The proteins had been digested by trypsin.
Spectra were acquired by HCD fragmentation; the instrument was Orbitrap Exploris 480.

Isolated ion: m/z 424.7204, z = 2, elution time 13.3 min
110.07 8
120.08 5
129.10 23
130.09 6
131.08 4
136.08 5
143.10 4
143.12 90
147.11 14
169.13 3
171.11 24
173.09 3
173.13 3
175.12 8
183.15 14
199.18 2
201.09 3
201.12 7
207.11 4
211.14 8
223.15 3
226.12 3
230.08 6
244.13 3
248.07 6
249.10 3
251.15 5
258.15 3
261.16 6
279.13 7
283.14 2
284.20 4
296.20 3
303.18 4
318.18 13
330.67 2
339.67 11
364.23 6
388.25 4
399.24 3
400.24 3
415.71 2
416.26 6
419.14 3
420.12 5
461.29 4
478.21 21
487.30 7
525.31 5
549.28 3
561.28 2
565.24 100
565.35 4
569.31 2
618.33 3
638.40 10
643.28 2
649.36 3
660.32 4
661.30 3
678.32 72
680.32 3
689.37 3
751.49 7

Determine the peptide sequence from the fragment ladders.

A precursor at m/z 424.7204 with charge 2+ means a neutral mass of 847.426 Da.

We read the y series from the C-terminus, starting from water plus a proton (19.018):
y1 147.11: +128.09 = K
y2 261.16: +114.05 = N
y3 318.18: +57.02 = G
y4 478.21: +160.03 = C(+57.02)
y5 565.24: +87.03 = S
y6 678.32: +113.08 = L/I
Last y ion to whole peptide (MH+): 170.11 = possibly A + V, or G + L/I (order not shown)

b ladder as read from the N-terminus, with a proton (1.007) as the base:
b2 171.11: +170.10 = possibly A + V, or G + L/I (order not shown)
b3 284.20: +113.09 = L/I

That gives [170.10]LSC(+57.02)GNK; these steps do not settle the rest. L stands for leucine or isoleucine, which have the same mass.

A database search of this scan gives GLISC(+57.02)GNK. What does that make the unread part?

GL weighs 170.106, for the gap of 170.10.
Whole peptide: calculated 847.422 Da, measured 847.426.

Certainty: 0.99
Ions assigned: 147.11 is y1; 261.16 is y2; 318.18 is y3; 478.21 is y4; 565.24 is y5; 678.32 is y6; 339.67 is y6²⁺; 171.11 is b2; 284.20 is b3; 129.10 is y1-H2O; 130.09 is y1-NH3; 244.13 is y2-NH3; 660.32 is y6-H2O; 661.30 is y6-NH3; 143.12 is a2; 415.71 is prec-H2O²⁺; 173.13 is internal IS-CO; 201.12 is internal IS; 248.07 is internal SC(+57.02); 419.14 is internal SC(+57.02)GN